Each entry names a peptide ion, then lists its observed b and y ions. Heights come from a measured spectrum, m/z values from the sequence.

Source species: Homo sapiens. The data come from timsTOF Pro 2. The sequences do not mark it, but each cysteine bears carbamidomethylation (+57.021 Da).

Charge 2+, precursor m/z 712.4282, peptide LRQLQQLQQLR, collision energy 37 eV
288.20 16 y(2)
416.26 34 y(3)
544.32 45 y(4)
639.39 35 b(5)
657.40 42 y(5)
767.45 16 b(6)
880.54 68 b(7)
913.52 42 y(7)
1008.59 58 b(8)
1026.61 66 y(8)
1136.65 100 b(9)
1154.66 84 y(9)

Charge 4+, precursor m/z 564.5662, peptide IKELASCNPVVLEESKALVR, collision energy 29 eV
337.22 39 y(6)²⁺
371.23 50 b(3)
387.27 24 y(3)
401.74 21 y(7)²⁺
458.31 43 y(4)
458.73 50 b(8)²⁺
466.26 54 y(8)²⁺
522.81 100 y(9)²⁺
572.34 54 y(10)²⁺
586.40 24 y(5)
606.33 19 b(11)²⁺
621.87 9 y(11)²⁺
670.40 60 y(12)²⁺
673.44 23 y(6)
802.48 21 y(7)
916.46 27 b(8)
931.52 9 y(8)
1013.51 19 b(9)
1044.60 85 y(9)
1143.67 10 y(10)
1242.74 23 y(11)
1339.79 20 y(12)

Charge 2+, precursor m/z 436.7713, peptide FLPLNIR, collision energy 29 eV
288.20 4 y(2)
402.25 21 y(3)
515.33 50 y(4)
612.38 100 y(5)
725.47 13 y(6)

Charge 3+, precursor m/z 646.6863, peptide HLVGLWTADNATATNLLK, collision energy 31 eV
407.24 100 b(4)
520.32 31 b(5)
589.80 46 b(11)²⁺
640.33 47 b(12)²⁺
659.41 99 y(6)
706.40 12 b(6)
760.46 35 y(7)
807.45 32 b(7)
831.49 14 y(8)
878.49 47 b(8)
993.52 12 b(9)
1060.56 15 y(10)

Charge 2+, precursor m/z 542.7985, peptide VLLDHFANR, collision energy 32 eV
213.16 71 b(2)
360.20 100 y(3)
441.27 54 b(4)
507.27 43 y(4)
644.33 72 y(5)
759.35 49 y(6)
872.44 31 y(7)
985.52 15 y(8)